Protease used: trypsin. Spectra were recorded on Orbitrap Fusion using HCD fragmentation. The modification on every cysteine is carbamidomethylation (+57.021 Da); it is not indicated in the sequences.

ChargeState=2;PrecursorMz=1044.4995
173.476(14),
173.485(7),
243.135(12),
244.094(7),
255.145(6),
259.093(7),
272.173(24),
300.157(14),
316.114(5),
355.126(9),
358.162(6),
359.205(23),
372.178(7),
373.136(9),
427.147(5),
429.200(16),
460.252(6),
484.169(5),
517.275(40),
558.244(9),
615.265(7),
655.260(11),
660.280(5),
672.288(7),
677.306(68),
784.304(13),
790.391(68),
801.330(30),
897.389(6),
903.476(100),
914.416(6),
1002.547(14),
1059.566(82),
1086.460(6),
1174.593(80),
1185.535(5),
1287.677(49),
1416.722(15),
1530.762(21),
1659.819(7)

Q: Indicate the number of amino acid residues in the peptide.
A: 19 residues in total.

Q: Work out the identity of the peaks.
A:
243.135: int IE
244.094: int EN
255.145: y2-NH3
259.093: int EE
272.173: y2
300.157: b3
355.126: int EEN-H2O
358.162: int DIE
359.205: y3
372.178: int IEE
373.136: int EEN
429.200: b4
460.252: y4
517.275: y5
558.244: b5
655.260: b6-NH3
660.280: y6-NH3
672.288: b6
677.306: y6
784.304: b7-NH3
790.391: y7
801.330: b7
897.389: b8-NH3
903.476: y8
914.416: b8
1002.547: y9
1059.566: y10
1086.460: b10
1174.593: y11
1185.535: b11
1287.677: y12
1416.722: y13
1530.762: y14
1659.819: y15

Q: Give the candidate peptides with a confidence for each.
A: {"ADIEENELDGVLLCGTSPR": "99%"}

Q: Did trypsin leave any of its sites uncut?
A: It has none.

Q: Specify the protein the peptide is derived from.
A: Heterodisulfide reductase, iron-sulfur-binding subunit, putative (DVU_0849, Q72DT0), residues 55 to 73.

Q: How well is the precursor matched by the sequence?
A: The theoretical m/z is 1044.4993, which gives an error of +0.2 ppm.

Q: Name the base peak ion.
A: Peak at m/z 903.476, assigned y8: the last 8 residues (LLCGTSPR), charge 1+.